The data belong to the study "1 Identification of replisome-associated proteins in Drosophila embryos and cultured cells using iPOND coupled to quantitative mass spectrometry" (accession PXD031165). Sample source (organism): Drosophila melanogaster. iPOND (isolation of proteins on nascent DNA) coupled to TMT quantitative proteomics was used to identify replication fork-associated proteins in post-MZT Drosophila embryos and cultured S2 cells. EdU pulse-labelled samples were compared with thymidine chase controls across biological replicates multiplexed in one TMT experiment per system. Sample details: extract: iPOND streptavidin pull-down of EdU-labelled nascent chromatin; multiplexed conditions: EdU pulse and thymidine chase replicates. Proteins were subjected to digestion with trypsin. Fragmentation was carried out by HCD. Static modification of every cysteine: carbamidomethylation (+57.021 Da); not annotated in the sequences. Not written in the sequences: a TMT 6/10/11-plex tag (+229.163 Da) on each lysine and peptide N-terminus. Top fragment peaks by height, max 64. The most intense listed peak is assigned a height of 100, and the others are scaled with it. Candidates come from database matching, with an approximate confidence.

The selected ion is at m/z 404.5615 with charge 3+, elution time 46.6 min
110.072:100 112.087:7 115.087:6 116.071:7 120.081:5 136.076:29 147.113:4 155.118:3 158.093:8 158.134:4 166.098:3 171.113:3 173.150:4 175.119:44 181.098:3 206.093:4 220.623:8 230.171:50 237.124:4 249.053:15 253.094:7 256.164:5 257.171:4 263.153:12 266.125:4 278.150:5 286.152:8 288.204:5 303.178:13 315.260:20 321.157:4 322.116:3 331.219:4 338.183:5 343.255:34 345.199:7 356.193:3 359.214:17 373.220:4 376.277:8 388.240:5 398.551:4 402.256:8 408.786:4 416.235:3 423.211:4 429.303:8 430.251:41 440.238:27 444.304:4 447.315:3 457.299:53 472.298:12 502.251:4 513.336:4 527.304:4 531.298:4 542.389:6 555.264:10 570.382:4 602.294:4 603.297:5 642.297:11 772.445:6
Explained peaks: 175.119 -> y1; 303.178 -> y2; 440.238 -> y3; 220.623 -> y3++; 555.264 -> y4; 642.297 -> y5; 343.255 -> b1; 457.299 -> b2; 570.382 -> b3; 772.445 -> b5; 158.093 -> y1-NH3; 286.152 -> y2-NH3; 423.211 -> y3-NH3; 315.260 -> a1; 429.303 -> a2; 542.389 -> a3; 253.094 -> DH internal; 266.125 -> HQ internal; 110.072 -> imm(H); 112.087 -> imm(R-NH3); 230.171 -> cleaved tag
Candidate: INLSDHQR
Chance of being right: 99%
Modifications: only the fixed ones | Formula: C48[13C]4H87N16[15N]O16 | Calculated mass: 1210.6621 Da | Mass error: +0.5 ppm | Intensity explained: 60% | Cleavages seen: 7 of 7 | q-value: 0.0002 | Protein: Protein unc-13 homolog 4B (stac, Q9VBY8) | Order taken from the database: none